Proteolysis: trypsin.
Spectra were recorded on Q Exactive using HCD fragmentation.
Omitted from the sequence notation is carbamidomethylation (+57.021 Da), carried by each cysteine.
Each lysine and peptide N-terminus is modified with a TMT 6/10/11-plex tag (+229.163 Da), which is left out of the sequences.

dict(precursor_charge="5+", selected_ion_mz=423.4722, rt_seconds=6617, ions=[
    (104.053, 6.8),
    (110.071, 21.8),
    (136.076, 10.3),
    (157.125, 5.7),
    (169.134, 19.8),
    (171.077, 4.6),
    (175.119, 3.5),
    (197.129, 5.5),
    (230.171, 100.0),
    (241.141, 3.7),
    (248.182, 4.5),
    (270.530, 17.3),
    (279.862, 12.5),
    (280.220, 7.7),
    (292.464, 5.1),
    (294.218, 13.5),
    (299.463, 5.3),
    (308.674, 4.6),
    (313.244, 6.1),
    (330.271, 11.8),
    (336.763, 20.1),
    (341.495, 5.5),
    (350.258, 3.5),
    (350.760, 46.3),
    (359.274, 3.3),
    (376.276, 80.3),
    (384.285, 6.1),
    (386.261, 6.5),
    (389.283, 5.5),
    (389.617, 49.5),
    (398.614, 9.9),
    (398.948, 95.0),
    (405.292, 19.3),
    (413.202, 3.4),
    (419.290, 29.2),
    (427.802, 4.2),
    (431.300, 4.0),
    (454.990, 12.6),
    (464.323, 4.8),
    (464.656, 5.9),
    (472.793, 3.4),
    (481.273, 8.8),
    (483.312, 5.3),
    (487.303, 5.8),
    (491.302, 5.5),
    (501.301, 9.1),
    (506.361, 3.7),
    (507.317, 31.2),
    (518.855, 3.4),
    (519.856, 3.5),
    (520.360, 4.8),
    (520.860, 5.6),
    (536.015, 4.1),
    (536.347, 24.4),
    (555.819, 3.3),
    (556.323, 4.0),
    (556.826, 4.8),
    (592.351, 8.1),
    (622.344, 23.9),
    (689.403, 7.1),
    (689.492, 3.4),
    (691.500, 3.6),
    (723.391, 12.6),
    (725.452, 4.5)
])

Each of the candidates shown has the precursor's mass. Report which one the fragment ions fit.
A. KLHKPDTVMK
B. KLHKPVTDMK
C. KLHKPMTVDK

KLHKPVTDMK, choice B.

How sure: 0.99
Marked peaks: {"immonium M": 104.053, "immonium H": 110.071, "internal PV-CO": 169.134, "internal PV": 197.129, "whole tag": 230.171, "b3^3": 279.862, "b1^2": 294.218, "b2^2": 350.760, "y1": 376.276, "b4^3": 398.948, "internal PVTD": 413.202, "b3^2": 419.290, "b5^3": 431.300, "b6^3": 464.323, "b6^3+i": 464.656, "y2": 507.317, "b8^3": 536.347, "y3": 622.344, "y4": 723.391}